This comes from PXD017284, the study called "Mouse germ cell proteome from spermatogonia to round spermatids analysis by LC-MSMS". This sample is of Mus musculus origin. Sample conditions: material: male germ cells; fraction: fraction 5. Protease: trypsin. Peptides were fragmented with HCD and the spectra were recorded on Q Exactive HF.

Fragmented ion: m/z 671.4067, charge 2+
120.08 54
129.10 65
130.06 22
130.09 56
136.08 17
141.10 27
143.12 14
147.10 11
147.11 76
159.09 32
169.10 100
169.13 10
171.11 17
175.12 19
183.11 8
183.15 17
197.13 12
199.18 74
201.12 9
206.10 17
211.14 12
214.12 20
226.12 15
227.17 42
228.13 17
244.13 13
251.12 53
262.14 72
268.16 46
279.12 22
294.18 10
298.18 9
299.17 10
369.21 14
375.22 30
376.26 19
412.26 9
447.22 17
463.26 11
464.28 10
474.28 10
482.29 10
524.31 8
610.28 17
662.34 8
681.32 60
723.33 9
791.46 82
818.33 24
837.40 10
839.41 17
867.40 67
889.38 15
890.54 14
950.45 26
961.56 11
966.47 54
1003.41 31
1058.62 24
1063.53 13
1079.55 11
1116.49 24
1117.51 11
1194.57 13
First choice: LGLPAVPAVTLYK, very strong, 99%
PTMs: none
Calculated monoisotopic mass: 1340.8068 Da
Bonds covered: 7 of 12
Taxon: Mus musculus
Measured neutral mass: 1340.799 Da
Termini: one end was not made by the enzyme
Fragment assignments: 129.10 is y1-H2O, 130.09 is y1-NH3, 136.08 is Imm-Y, 143.12 is a2, 147.11 is y1, 171.11 is b2, 524.31 is y4, 791.46 is y7, 890.54 is y8, 961.56 is y9, 1058.62 is y10